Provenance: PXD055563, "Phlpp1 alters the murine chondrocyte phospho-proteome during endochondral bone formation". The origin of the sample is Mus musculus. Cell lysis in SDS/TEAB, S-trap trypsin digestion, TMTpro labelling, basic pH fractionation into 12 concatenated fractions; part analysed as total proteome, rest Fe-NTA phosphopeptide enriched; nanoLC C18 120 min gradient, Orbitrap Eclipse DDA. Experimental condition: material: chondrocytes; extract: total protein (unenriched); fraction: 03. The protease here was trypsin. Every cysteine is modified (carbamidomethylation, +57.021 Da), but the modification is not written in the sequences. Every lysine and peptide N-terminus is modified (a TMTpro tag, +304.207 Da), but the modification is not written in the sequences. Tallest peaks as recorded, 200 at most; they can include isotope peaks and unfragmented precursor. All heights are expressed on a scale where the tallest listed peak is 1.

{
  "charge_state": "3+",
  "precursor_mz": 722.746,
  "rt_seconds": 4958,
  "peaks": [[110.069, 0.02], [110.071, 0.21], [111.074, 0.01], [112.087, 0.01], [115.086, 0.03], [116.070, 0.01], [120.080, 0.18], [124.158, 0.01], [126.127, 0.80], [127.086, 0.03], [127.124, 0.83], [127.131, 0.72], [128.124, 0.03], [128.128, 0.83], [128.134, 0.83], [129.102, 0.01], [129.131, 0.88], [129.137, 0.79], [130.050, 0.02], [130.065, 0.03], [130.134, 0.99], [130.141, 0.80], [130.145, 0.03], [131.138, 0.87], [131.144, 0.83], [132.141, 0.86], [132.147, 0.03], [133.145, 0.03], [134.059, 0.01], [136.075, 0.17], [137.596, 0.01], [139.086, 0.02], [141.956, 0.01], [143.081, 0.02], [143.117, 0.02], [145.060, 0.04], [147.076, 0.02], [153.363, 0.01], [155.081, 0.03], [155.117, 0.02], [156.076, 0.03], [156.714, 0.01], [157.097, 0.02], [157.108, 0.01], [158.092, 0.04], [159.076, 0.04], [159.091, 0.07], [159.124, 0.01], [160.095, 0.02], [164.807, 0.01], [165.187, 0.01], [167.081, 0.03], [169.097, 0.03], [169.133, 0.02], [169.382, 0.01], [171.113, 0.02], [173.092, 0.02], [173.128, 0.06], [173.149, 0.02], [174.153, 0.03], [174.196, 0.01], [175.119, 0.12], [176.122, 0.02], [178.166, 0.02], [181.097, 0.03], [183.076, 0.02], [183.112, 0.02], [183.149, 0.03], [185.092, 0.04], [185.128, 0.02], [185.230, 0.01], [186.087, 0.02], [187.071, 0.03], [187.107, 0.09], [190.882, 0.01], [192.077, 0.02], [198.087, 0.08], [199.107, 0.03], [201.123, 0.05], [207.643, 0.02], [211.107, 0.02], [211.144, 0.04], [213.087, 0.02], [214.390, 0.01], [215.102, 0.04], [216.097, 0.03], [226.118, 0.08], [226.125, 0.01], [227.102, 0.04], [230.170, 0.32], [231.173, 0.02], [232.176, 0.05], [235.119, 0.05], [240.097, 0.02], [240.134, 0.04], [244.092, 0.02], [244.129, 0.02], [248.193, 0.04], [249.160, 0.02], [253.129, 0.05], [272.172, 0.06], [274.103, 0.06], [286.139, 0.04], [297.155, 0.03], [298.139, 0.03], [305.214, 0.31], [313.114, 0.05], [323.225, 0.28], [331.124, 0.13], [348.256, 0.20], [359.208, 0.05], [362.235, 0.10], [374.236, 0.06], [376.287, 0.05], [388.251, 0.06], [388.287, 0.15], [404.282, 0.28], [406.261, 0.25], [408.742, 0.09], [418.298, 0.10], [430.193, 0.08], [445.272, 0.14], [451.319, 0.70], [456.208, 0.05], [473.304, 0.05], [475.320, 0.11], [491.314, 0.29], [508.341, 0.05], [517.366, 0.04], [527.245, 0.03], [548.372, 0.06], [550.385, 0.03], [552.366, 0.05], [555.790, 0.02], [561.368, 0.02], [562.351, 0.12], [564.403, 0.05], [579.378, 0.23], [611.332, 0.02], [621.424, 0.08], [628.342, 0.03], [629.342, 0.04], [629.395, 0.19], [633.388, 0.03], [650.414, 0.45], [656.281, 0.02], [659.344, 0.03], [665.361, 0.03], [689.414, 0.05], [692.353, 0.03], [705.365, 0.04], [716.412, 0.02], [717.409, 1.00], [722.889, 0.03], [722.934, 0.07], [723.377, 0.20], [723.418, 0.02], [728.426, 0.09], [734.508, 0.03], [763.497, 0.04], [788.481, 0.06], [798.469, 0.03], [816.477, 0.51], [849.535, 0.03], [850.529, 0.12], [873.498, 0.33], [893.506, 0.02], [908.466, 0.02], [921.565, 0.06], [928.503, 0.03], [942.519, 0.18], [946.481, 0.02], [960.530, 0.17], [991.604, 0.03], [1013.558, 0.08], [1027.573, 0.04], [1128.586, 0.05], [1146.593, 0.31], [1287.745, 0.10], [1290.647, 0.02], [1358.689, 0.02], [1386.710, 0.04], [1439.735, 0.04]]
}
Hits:
1) VSPEVGSADVASIAQK	almost certain
Formula: C82[13C]14H162N20[15N]4O31; Calculated monoisotopic mass: 2165.2189 Da; From protein: WASH complex subunit 2 (Washc2, Q6PGL7); Position in protein: 746-761
Peaks accounted for: 717.409 b4, 130.134 reporter, 129.131 reporter, 131.138 reporter, 132.141 reporter, 128.134 reporter, 131.144 reporter, 127.124 reporter, 128.128 reporter, 130.141 reporter, 126.127 reporter, 129.137 reporter, 127.131 reporter, 451.319 y1, 816.477 b5, 650.414 y3, 873.498 b6, 305.214 tag ion, 1146.593 b9, 491.314 b2, 404.282 b1, 579.378 y2, 942.519 b7-H2O, 960.530 b7, 331.124 internal-GSAD, 850.529 y5, 562.351 y2-NH3, 187.107 internal-DV-CO, 226.118 internal-VGS-H2O, 1013.558 b8-H2O, 198.087 internal-GSA-H2O, 274.103 internal-SAD, 788.481 a5, 921.565 y6, 173.128 internal-SI-CO, 201.123 internal-SI, 376.287 a1, 473.304 b2-H2O, 1128.586 b9-H2O, 689.414 a4, 215.102 internal-DV, 159.076 internal-SA, 185.092 internal-SP, 763.497 y4, 227.102 internal-PE, 286.139 internal-EVG, 145.060 internal-GS, 633.388 y3-NH3, 128.124 reporter, 798.469 b5-H2O, 130.145 reporter, 216.097 internal-GSA, 133.145 reporter, 199.107 internal-PE-CO, 167.081 internal-SP-H2O, 132.147 reporter, 187.071 internal-AD, 183.112 internal-SI-H2O, 716.412 y12-H2O^2, 171.113 internal-VA, 561.368 y2-H2O, 244.129 internal-VGS, 157.097 internal-VG, 185.128 internal-IA, 143.117 internal-VA-CO, 129.102 internal-VG-CO